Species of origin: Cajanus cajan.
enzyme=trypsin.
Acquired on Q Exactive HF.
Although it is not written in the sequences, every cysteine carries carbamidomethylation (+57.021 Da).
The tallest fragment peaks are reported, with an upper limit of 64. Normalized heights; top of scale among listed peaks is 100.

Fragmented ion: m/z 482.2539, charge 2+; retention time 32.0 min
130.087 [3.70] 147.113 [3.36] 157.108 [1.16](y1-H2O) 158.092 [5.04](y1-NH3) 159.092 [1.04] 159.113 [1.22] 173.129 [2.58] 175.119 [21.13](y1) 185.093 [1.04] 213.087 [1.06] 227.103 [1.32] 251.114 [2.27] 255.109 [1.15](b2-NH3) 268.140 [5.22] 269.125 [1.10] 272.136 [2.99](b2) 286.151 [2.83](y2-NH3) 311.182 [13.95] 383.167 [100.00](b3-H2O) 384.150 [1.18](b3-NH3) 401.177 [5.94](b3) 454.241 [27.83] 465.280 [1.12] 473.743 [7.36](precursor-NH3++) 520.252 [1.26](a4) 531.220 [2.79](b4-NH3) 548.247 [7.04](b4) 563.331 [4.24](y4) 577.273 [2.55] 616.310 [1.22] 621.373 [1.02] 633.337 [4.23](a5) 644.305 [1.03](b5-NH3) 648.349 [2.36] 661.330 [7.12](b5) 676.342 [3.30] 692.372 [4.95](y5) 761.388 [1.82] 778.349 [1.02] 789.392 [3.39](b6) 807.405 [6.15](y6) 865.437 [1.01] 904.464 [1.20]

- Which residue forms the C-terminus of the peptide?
  Arginine, symbol R.

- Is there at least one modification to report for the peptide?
  No modifications to list.

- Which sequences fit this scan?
  RDEFLQR
Reliability: almost certain

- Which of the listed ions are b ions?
  b2, b3, b4, b5 and b6.